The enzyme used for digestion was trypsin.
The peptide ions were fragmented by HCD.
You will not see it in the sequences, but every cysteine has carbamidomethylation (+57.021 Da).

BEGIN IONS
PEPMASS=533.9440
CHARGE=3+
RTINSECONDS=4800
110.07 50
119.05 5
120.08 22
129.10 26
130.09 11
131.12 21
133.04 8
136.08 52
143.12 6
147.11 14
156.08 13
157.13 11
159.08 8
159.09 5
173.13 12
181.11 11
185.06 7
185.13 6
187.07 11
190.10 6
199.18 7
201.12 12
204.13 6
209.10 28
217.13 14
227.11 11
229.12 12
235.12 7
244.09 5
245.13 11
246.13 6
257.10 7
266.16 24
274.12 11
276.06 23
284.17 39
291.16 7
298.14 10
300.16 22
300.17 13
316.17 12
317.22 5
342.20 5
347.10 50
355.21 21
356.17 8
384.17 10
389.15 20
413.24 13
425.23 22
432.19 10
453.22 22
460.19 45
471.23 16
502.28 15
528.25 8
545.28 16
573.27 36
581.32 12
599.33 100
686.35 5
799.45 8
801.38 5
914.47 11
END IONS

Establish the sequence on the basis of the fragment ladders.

Neutral precursor mass: 1598.810 Da, from m/z 533.9440 at charge 3+.

y ladder, starting at 19.018 for water plus a proton, read from the C-terminus:
y1 147.11: +128.09 = K
y2 284.17: +137.06 = H
y3 355.21: +71.04 = A
y4 502.28: +147.07 = F
y5 599.33: +97.05 = P
y7 799.45: +200.12 = a gap, perhaps L/I + S, or T + V
y8 914.47: +115.02 = D
Between the last y ion and the whole peptide (MH+): 685.35 = a gap, not read here

b series, N-terminal end first, starting from the mass of a proton (1.007):
b2 274.12: +273.11 = a gap, perhaps C(+57.02) + L/I, or S + W
b3 389.15: +115.03 = D
b4 460.19: +71.04 = A
b5 573.27: +113.08 = L/I
b6 686.35: +113.08 = L/I
b7 801.38: +115.03 = D

So far the sequence reads [273.11]DALLD[200.12]PFAHK, with masses in place of the unread parts. Mass does not tell L from I, so L stands for either.

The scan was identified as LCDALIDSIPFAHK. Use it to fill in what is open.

273.11 Da is LC[+57.0215], whose residues add up to 273.115.
200.12 Da is SI, whose residues add up to 200.116.
The peptide's calculated mass is 1598.813 Da.

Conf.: 0.99
Peak labels:
110.07 imm. H
120.08 imm. F
129.10 y1-H2O
130.09 y1-NH3
133.04 imm. C(cam)
147.11 y1
157.13 internal AL-CO
159.08 internal DA-CO
173.13 internal SI-CO
181.11 internal AH-CO
185.13 internal AL
187.07 internal DA
201.12 internal SI
209.10 internal AH
217.13 internal PF-CO
229.12 internal ID
245.13 internal PF
246.13 a2
266.16 y2-H2O
274.12 b2
276.06 internal CD
284.17 y2
300.16 internal DAL
300.17 y5++
316.17 internal PFA
342.20 internal LID
347.10 internal CDA
355.21 y3
356.17 internal FAH
389.15 b3
413.24 internal DALI
432.19 a4
453.22 internal PFAH
460.19 b4
502.28 y4
545.28 a5
573.27 b5
599.33 y5
686.35 b6
799.45 y7
801.38 b7
914.47 y8